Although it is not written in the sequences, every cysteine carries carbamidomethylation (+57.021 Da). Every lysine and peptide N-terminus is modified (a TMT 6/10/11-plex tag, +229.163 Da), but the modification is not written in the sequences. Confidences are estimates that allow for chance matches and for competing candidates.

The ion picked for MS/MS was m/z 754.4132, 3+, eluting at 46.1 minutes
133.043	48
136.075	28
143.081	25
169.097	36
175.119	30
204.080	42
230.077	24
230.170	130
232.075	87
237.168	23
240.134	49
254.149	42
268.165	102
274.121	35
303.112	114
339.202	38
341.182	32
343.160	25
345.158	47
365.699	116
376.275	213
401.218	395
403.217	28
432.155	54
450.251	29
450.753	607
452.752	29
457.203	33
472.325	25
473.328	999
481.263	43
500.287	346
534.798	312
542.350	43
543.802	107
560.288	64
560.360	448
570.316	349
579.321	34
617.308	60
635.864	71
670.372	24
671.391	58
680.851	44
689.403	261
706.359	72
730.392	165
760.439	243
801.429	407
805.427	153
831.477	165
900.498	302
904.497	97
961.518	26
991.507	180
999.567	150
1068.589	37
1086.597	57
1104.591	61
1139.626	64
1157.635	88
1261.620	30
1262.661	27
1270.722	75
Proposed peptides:
1. SGADGIAVVSAICAAESPK 99%
Theoretical neutral mass: 2260.2139 Da | Precursor mass error: +1.7 ppm | Intensity explained: 59% | Cleavages seen: 15 of 18 | From protein: Thiamine-phosphate synthase (thiE, A0ABX6NDD4) | Location: 188-206 | Protein's organism: Oceanidesulfovibrio marinus
Marked peaks:
mz,ion
376.275,y1 +K
473.328,y2 +P
237.168,y2++
560.360,y3 +S
689.403,y4 +E
760.439,y5 +A
831.477,y6 +A
991.507,y7 +C
1104.591,y8 +I
1262.661,y10 +SA
560.288,b4
617.308,b5 +G
730.392,b6 +I
801.429,b7 +A
900.498,b8 +V
999.567,b9 +V
1086.597,b10 +S
1157.635,b11 +A
1270.722,b12 +I
542.350,y3-H2O
671.391,y4-H2O
1068.589,b10-H2O
1139.626,b11-H2O
143.081,internal-AA
204.080,internal-CA-CO
232.075,internal-CA
274.121,internal-IC
303.112,internal-CAA
345.158,internal-AIC
432.155,internal-CAAE
133.043,imm C(cam)
230.170,cleaved tag

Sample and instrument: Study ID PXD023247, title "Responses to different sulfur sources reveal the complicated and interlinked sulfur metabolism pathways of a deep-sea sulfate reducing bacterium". Biological source: Oceanidesulfovibrio marinus. Sample conditions: run type: fraction series; strain: CS1; material: cells. Proteins were proteolysed with trypsin. Note that the data were acquired on Q Exactive Plus with HCD fragmentation.